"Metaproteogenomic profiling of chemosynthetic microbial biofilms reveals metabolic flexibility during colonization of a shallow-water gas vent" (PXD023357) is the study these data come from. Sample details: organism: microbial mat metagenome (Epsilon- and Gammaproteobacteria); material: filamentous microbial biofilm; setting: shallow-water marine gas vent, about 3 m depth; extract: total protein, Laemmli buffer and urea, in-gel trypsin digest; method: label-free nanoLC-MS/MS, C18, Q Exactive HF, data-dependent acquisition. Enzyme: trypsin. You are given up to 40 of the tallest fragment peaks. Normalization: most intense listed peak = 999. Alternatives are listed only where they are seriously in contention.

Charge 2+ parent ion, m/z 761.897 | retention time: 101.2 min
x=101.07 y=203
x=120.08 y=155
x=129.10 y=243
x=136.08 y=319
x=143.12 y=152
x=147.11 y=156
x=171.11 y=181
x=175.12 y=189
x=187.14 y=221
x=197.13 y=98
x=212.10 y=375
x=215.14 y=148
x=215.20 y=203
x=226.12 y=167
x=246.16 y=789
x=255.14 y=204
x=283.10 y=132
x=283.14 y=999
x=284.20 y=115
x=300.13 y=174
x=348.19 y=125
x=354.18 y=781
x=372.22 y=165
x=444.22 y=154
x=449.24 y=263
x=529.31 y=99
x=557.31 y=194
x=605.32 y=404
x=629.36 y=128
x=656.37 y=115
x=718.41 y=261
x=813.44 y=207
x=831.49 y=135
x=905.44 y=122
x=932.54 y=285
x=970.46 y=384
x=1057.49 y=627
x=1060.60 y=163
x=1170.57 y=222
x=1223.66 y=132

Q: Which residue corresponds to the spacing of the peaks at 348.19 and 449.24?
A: The spacing of 101.05 matches threonine (T), whose residue mass is 101.05.

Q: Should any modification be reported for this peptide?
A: No, none to report.

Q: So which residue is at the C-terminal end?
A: Lysine, i.e. K.

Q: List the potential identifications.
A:
1. GNQYQTLLGVTGSGK - very high

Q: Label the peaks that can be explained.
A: 101.07: imm Q, 129.10: y1-H2O, 136.08: imm Y, 147.11: y1, 283.10: b3-NH3, 284.20: int(LLG), 300.13: b3, 348.19: y4, 449.24: y5, 605.32: y7, 718.41: y8, 831.49: y9, 932.54: y10, 1060.60: y11, 1223.66: y12

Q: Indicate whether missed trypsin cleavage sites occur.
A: No, none.

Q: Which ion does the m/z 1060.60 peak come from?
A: That peak, m/z 1060.60, is y11: the last 11 residues (QTLLGVTGSGK), charge 1+.

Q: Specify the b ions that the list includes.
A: b3.

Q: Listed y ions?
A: y1, y4, y5, y7, y8, y9, y10, y11 and y12.